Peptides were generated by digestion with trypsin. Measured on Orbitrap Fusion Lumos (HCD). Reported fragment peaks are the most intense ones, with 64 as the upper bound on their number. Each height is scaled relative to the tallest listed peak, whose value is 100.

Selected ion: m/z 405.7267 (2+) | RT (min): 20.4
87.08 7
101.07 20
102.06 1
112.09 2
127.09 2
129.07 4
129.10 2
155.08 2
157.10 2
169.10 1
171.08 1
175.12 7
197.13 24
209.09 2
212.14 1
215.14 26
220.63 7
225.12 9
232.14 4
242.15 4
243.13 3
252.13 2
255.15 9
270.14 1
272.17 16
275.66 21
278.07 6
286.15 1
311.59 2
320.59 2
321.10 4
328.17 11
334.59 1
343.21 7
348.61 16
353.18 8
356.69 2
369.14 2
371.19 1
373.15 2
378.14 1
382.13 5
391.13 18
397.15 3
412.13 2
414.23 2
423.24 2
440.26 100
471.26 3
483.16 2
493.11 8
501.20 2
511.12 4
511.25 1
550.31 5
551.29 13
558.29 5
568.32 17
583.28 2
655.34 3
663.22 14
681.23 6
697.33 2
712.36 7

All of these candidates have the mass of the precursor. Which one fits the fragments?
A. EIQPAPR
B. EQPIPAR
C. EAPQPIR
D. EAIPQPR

Candidate A. Count of matched b and y ions: 8 for A, 2 for B, 1 for C and 2 for D.

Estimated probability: 99%
Annotation: [(175.12, "y1"), (272.17, "y2"), (343.21, "y3"), (440.26, "y4"), (220.63, "y4(2+)"), (568.32, "y5"), (243.13, "b2"), (371.19, "b3"), (255.15, "y2-NH3"), (423.24, "y4-NH3"), (551.29, "y5-NH3"), (225.12, "b2-H2O"), (353.18, "b3-H2O"), (102.06, "a1"), (215.14, "a2"), (169.10, "internal-PA"), (242.15, "internal-IQ"), (101.07, "immonium Q"), (112.09, "immonium R-NH3")]